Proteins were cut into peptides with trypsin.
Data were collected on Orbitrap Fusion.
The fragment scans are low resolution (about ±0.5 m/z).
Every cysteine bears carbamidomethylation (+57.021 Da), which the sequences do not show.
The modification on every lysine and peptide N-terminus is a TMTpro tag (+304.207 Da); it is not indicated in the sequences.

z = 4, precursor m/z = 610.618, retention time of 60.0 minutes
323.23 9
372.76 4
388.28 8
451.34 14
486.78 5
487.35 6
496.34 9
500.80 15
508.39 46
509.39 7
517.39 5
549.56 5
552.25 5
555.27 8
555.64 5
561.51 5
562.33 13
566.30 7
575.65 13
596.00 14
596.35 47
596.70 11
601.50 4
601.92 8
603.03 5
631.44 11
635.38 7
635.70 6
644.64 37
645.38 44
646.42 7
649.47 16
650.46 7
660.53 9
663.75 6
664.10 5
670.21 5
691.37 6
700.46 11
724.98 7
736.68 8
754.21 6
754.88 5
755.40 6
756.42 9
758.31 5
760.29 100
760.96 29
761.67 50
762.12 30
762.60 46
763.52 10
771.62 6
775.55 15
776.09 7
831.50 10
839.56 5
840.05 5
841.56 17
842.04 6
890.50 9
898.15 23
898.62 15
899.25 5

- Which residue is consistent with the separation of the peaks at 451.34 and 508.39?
  The gap amounts to 57.05; the matching residue is glycine (G) at residue mass 57.02.

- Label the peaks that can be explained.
  451.34 → y1
508.39 → y2
645.38 → y3
323.23 → y3^2+
596.00 → y5^2+
660.53 → y6^2+
724.98 → y7^2+
775.55 → y8^2+
839.56 → y9^2+
562.33 → b3
649.47 → b4
890.50 → b6
496.34 → b7^2+
841.56 → b10^2+
898.15 → b11^2+
631.44 → b4-18
509.39 → y2 iso1
646.42 → y3 iso1
650.46 → b4 iso1

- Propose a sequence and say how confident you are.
  - GSISIQTEEKIHGK, 99%

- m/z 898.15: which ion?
  The ion observed at m/z 898.15 is b11^2+. It represents the first 11 residues (GSISIQTEEKI), charge 2+.